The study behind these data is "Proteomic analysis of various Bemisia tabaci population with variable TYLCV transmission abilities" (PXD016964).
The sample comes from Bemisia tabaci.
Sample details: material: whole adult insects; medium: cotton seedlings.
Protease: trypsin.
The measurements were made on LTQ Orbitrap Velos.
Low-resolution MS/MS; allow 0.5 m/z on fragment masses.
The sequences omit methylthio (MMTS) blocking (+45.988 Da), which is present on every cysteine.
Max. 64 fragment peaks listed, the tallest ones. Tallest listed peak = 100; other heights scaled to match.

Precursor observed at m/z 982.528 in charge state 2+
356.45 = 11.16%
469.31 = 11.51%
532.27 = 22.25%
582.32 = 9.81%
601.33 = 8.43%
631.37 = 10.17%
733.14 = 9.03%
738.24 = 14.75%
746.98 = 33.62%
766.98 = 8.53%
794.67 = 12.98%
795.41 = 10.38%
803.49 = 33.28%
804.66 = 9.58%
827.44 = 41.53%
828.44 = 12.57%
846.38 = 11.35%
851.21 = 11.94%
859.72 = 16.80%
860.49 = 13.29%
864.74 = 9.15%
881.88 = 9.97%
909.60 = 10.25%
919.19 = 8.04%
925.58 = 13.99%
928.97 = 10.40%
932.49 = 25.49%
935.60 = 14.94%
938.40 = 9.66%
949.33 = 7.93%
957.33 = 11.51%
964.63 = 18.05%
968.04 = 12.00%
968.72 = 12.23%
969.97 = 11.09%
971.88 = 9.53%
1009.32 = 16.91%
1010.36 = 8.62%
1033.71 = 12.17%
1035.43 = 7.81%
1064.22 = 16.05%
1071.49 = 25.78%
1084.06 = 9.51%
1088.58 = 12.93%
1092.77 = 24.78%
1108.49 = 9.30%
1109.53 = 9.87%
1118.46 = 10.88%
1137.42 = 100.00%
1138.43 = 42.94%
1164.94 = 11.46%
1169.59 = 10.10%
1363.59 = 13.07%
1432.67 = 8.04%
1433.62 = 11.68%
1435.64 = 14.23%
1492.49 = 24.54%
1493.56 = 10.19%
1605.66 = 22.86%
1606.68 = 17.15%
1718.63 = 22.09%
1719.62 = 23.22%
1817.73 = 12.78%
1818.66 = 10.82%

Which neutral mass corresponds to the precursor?
1963.041 Da, i.e. (m/z − 1.00728) × 2.

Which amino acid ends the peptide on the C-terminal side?
Lysine, written K.

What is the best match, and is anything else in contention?
LRFDVSQYQPEEIIVK (firm)

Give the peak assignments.
532.27	b4
601.33	y5
631.37	b5
746.98	b12(2+)
803.49	b13(2+)
827.44	y7
846.38	b7
938.40	y8-NH3
1009.32	b8
1010.36	b8+i
1118.46	y9
1137.42	b9
1138.43	b9+i
1363.59	b11
1432.67	y12
1492.49	b12
1493.56	b12+i
1605.66	b13
1606.68	b13+i
1718.63	b14
1719.62	b14+i
1817.73	b15
1818.66	b15+i

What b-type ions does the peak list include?
b4, b5, b7, b8, b9, b11, b12, b13, b14 and b15.

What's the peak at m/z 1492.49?
The peak at m/z 1492.49 comes from b12, that is, the first 12 residues (LRFDVSQYQPEE), charge 1+.

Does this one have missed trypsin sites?
The missed-cleavage count is 1, with no cut after R2.

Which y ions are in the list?
y5, y7, y9 and y12.